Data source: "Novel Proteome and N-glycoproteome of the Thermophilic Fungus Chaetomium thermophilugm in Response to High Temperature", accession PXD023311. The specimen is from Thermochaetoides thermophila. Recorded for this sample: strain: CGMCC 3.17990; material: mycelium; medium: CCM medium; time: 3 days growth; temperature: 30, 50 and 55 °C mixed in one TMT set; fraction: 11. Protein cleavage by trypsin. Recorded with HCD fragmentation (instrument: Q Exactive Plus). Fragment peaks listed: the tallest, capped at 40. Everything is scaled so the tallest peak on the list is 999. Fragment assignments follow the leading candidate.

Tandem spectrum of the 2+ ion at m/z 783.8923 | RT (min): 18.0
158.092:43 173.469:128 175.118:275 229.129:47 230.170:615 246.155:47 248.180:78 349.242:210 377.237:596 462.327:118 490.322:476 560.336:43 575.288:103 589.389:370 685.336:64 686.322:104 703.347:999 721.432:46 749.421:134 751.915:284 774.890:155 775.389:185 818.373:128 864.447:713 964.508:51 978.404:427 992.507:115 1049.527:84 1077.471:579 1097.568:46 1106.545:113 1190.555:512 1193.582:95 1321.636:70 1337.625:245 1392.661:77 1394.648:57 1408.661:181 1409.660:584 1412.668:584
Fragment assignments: 158.09 y1-NH3, 175.12 y1, 229.13 y2-NH3, 230.17 whole tag, 246.16 y2, 349.24 a1, 377.24 b1, 462.33 a2, 490.32 b2, 575.29 y6, 589.39 b3, 685.34 y7-H2O, 686.32 y7-NH3, 703.35 y7, 749.42 b4, 774.89 precursor-H2O^2+, 775.39 precursor-NH3^2+, 818.37 y8, 864.45 b5, 964.51 a6, 978.40 y9, 992.51 b6, 1049.53 b7, 1077.47 y10, 1106.55 b8, 1190.56 y11, 1193.58 b9, 1321.64 b10
Sequence: [TMT6plex]-FIVC[Carbamidomethyl]DQGGSQAR [0.90]
Calculated monoisotopic mass: 1565.7823 Da | Explained intensity: 76% | From protein: Protein transport protein SEC23 (CTHT_0066370, G0SGH7) | Location: 709-720 | Residues whose order the peaks leave open: none